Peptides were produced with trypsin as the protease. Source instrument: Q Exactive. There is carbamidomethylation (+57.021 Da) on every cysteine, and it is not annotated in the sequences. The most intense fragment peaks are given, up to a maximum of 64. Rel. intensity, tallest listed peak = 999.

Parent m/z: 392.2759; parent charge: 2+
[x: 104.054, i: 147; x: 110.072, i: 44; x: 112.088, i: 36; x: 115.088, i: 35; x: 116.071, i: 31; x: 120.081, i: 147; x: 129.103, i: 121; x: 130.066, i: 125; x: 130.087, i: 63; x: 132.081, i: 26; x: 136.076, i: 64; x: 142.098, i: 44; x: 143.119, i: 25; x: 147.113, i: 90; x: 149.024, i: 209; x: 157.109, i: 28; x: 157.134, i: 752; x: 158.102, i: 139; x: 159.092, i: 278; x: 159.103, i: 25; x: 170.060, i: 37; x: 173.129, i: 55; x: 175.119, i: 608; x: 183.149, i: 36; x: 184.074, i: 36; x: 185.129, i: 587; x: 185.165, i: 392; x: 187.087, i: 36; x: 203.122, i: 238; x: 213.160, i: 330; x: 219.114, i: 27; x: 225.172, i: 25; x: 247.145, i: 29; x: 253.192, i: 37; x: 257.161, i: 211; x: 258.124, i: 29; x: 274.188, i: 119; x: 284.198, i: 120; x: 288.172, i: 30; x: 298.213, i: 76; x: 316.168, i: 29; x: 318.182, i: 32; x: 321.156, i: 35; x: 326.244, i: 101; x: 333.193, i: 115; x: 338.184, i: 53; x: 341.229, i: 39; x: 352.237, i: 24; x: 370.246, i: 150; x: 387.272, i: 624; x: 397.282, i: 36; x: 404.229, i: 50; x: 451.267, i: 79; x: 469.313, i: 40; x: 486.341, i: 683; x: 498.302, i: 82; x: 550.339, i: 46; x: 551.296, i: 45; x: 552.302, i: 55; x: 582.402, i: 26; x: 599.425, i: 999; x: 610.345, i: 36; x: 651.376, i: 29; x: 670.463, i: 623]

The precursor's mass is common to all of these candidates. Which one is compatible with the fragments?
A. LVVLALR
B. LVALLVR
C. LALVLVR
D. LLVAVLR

LALVLVR, choice C. Matched b and y ions stand at 3 for A, 7 for B, 9 for C and 5 for D.

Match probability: 0.99
Fragment assignments:
ion	m/z
immonium R-NH3	112.09
y1-H2O	157.11
a2	157.13
y1	175.12
b2	185.13
int(LV-CO)	185.17
int(LV)	213.16
y2-NH3	257.16
y2	274.19
int(ALV)	284.20
b3	298.21
int(LVL)	326.24
y3-NH3	370.25
y3	387.27
b4	397.28
y4-NH3	469.31
y4	486.34
y5-NH3	582.40
y5	599.43
y6	670.46